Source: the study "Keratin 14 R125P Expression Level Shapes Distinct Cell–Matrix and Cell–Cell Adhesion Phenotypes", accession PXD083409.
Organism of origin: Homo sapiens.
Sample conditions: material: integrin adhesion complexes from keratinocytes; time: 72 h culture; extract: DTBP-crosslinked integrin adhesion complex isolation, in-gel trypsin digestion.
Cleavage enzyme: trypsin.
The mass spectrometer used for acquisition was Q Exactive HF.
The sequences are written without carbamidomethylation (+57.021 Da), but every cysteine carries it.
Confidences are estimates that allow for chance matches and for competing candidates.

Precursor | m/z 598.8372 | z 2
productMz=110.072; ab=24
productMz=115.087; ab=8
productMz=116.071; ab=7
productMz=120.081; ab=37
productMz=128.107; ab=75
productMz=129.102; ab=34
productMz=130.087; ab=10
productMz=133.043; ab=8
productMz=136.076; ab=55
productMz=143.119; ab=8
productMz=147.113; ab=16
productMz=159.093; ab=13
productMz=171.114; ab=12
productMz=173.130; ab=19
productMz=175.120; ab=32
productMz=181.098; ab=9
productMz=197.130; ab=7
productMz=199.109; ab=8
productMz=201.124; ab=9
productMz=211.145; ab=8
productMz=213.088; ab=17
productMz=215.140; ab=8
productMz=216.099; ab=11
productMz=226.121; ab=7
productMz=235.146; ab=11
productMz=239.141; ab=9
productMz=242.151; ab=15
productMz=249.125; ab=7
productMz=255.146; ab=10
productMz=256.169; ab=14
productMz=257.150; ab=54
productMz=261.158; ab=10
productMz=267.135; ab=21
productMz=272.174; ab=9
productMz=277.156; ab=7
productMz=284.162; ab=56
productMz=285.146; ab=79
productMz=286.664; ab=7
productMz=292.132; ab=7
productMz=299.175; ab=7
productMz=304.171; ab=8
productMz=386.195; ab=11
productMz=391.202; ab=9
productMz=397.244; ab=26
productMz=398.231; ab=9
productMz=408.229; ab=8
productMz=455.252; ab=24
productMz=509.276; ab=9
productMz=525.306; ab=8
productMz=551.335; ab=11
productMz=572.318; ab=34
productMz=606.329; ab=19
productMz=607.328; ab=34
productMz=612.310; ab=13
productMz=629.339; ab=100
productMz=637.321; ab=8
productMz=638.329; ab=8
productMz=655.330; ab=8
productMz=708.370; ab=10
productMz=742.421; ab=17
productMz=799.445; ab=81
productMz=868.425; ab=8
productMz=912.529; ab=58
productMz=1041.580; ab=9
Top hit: [Acetyl]-LELGIGPGAATR 0.85
Precursor error: +3.1 ppm; Explained intensity: 50%; From protein: Agrin (AGRN, O00468)
Peak labels:
y(1) +R 175.120
y(6) 572.318
y(6)++ 286.664
y(7) +G 629.339
y(8) +I 742.421
y(9) +G 799.445
y(10) +L 912.529
y(11) +E 1041.580
b(2) +[Acetyl]-LE 285.146
b(3) +L 398.231
b(4) +G 455.252
y(7)-NH3 612.310
b(2)-H2O 267.135
a(1) 128.107
a(2) 257.150
internal LG-CO 143.119
internal LG 171.114
internal PGA 226.121